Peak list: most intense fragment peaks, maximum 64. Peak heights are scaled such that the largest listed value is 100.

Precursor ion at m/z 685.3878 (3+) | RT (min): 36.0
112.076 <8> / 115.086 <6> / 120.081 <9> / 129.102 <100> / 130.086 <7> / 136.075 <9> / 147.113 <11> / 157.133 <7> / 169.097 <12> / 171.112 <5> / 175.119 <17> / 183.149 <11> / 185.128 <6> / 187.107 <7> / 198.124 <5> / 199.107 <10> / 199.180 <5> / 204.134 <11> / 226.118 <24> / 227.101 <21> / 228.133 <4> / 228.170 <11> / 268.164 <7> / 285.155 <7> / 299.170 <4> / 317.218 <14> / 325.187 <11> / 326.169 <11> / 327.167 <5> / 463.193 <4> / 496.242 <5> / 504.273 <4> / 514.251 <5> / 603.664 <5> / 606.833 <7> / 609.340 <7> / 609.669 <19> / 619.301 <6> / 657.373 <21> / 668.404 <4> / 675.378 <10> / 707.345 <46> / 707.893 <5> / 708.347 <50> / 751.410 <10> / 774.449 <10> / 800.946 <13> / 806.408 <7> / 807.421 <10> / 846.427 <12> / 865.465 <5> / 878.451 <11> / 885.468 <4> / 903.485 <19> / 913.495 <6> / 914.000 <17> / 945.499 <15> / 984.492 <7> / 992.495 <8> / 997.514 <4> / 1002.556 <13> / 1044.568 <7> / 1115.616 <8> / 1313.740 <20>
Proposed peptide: KVPQ[Deamidated]VSTPTLVEVSRN[Deamidated]LGK - fairly high
Monoisotopic mass: 2053.1419 Da | Mass error: -0.2 ppm | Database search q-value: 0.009 | Source protein: Albumin (ALB, P02768) | Location: 438-456 | Taxon: Homo sapiens | Order taken from the database: K1-V2, P8-L10, S14-N16
Annotation:
112.076 <8> (n/a) / 115.086 <6> (n/a) / 120.081 <9> (n/a) / 129.102 <100> (y1-H2O) / 130.086 <7> (y1-NH3) / 136.075 <9> (n/a) / 147.113 <11> (y1) / 157.133 <7> (n/a) / 169.097 <12> (n/a) / 171.112 <5> (n/a) / 175.119 <17> (n/a) / 183.149 <11> (n/a) / 185.128 <6> (n/a) / 187.107 <7> (y2-NH3) / 198.124 <5> (n/a) / 199.107 <10> (n/a) / 199.180 <5> (n/a) / 204.134 <11> (y2) / 226.118 <24> (n/a) / 227.101 <21> (n/a) / 228.133 <4> (n/a) / 228.170 <11> (b2) / 268.164 <7> (b5-H2O(2+)) / 285.155 <7> (n/a) / 299.170 <4> (n/a) / 317.218 <14> (y3) / 325.187 <11> (n/a) / 326.169 <11> (VPQ[Deamidated] internal) / 327.167 <5> (n/a) / 463.193 <4> (n/a) / 496.242 <5> (n/a) / 504.273 <4> (n/a) / 514.251 <5> (PQ[Deamidated]VST internal) / 603.664 <5> (n/a) / 606.833 <7> (n/a) / 609.340 <7> (n/a) / 609.669 <19> (y17(3+)) / 619.301 <6> (n/a) / 657.373 <21> (y12(2+)) / 668.404 <4> (n/a) / 675.378 <10> (y6) / 707.345 <46> (n/a) / 707.893 <5> (y13(2+)) / 708.347 <50> (n/a) / 751.410 <10> (y14(2+)) / 774.449 <10> (y7) / 800.946 <13> (y15(2+)) / 806.408 <7> (n/a) / 807.421 <10> (n/a) / 846.427 <12> (n/a) / 865.465 <5> (y16(2+)) / 878.451 <11> (n/a) / 885.468 <4> (y8-H2O) / 903.485 <19> (y8) / 913.495 <6> (n/a) / 914.000 <17> (y17(2+)) / 945.499 <15> (n/a) / 984.492 <7> (n/a) / 992.495 <8> (n/a) / 997.514 <4> (n/a) / 1002.556 <13> (y9) / 1044.568 <7> (n/a) / 1115.616 <8> (n/a) / 1313.740 <20> (y12)

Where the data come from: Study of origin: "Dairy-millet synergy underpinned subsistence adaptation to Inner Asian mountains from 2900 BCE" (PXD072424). Taxonomy: Homo sapiens. Enzymatic digestion was performed using trypsin. The peptides were measured on Q Exactive HF.